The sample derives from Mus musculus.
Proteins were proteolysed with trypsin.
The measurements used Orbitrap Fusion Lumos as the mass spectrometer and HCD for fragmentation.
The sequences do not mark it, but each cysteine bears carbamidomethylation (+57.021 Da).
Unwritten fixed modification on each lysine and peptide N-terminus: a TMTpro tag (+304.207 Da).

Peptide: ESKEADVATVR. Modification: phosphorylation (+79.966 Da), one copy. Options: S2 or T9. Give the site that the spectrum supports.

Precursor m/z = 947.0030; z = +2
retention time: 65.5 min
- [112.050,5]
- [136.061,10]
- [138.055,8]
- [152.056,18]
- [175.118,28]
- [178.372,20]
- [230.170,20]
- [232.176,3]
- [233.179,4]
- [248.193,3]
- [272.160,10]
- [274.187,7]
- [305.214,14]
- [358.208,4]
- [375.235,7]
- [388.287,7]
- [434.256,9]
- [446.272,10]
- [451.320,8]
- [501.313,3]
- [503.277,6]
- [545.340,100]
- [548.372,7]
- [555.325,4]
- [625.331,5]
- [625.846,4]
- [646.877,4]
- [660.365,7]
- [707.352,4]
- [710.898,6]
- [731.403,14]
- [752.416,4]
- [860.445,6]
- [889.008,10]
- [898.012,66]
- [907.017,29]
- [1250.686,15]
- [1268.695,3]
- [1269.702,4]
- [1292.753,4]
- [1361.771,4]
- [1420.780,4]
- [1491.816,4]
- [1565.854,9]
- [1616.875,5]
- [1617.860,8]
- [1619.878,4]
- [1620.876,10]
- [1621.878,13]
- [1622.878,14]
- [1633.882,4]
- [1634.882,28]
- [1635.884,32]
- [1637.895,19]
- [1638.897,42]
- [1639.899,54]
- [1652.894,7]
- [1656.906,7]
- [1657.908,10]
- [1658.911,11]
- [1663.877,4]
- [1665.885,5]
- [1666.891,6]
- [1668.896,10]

It is on S2, making the peptide ES(+79.97)KEADVATVR. Agreement with y4 at 446.272, y5 at 545.340 and y7 at 731.403 is found for S2 but not for T9.

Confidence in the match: 0.99
Peak annotations:
| m/z | ion |
|---|---|
| 175.118 | y1 |
| 272.160 | int. VAT |
| 274.187 | y2 |
| 305.214 | whole tag |
| 358.208 | y3-NH3 |
| 375.235 | y3 |
| 434.256 | b1 |
| 446.272 | y4 |
| 503.277 | b2-H3PO4 |
| 545.340 | y5 |
| 625.846 | b6-H3PO4^2+ |
| 646.877 | y9^2+ |
| 660.365 | y6 |
| 710.898 | b8-H3PO4^2+ |
| 731.403 | y7 |
| 860.445 | y8 |
| 898.012 | precursor-H3PO4^2+ |
| 1250.686 | b6-H3PO4 |
| 1292.753 | y9 |
| 1361.771 | y10-H3PO4 |
| 1420.780 | b8-H3PO4 |